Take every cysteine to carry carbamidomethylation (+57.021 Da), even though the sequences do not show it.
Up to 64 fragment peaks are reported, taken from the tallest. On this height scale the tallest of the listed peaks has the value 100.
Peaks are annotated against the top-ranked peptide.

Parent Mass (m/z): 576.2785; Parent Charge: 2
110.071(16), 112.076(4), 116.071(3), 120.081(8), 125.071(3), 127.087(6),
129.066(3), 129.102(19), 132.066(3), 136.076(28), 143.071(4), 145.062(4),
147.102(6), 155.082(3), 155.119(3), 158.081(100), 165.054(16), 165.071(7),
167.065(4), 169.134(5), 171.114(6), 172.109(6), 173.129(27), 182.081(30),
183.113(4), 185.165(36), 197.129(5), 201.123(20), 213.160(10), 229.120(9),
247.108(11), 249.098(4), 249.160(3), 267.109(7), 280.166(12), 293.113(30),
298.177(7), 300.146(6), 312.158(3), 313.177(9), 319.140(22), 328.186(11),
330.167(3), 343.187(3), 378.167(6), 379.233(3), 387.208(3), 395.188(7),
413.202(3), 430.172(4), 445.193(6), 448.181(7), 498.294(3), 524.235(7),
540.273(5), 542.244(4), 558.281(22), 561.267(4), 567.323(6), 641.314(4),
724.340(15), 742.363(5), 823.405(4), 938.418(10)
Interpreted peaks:
- 293.113: y2-H2O+
- 182.081: y1+
- 136.076: Imm-Y
- 173.129: a2+
- 201.123: b2+
- 280.166: PVT-H2O internal
- 524.235: b5-H2O+
- 298.177: PVT internal
- 445.193: b4+
- 742.363: b7+
- 542.244: b5+
- 183.113: b2-H2O+
- 641.314: b6+
- 312.158: b3-H2O+
- 330.167: b3+
- 413.202: DPVT internal
Call: TVEDPVTVEY [very strong, 99%]
Modified residues: none; Elemental formula: C51H78N10O20; Theoretical neutral mass: 1150.5394 Da; Intensity explained: 29%; Observed mass: 1150.542 Da

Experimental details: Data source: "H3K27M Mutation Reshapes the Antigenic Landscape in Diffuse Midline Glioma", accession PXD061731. Taxonomy: Homo sapiens. The sample: strain: BT245; material: cells; genotype: H3K27M mutant (parental); health: diffuse midline glioma, H3K27-altered; treatment: untreated; medium: tumour stem medium; extract: HLA class I immunoprecipitation (W6/32). No enzymatic digestion preceded the measurement of these peptides. Run on Orbitrap Exploris 480, fragmented with HCD.